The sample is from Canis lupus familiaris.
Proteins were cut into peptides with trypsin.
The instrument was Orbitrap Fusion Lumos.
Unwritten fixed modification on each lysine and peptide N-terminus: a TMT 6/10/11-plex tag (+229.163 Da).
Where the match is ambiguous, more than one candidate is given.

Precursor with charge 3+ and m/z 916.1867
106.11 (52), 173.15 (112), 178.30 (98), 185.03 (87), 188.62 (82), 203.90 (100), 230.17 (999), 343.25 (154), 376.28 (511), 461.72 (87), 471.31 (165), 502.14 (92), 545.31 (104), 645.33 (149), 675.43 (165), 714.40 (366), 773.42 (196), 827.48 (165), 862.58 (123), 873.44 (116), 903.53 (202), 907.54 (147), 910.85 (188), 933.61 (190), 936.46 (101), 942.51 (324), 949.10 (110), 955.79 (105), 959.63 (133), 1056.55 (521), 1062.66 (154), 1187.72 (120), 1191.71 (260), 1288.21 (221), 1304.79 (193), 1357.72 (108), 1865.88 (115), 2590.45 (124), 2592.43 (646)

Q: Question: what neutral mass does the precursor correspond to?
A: With 1.00728 as the proton mass, (m/z − 1.00728) × 3 = 2745.538 Da.

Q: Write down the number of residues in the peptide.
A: The peptide has 18 residues.

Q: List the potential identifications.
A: LQNELDNVSSLLEEAEKK (99%)

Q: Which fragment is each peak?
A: 376.28 -> y1, 862.58 -> y3, 933.61 -> y4, 1062.66 -> y5, 1191.71 -> y6, 1304.79 -> y7, 343.25 -> b1, 471.31 -> b2, 714.40 -> b4, 827.48 -> b5, 942.51 -> b6, 1056.55 -> b7, 230.17 -> tag ion

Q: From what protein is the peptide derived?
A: Myosin-10 (MYH10, A0A8C0LXI3), residues 1508 to 1525.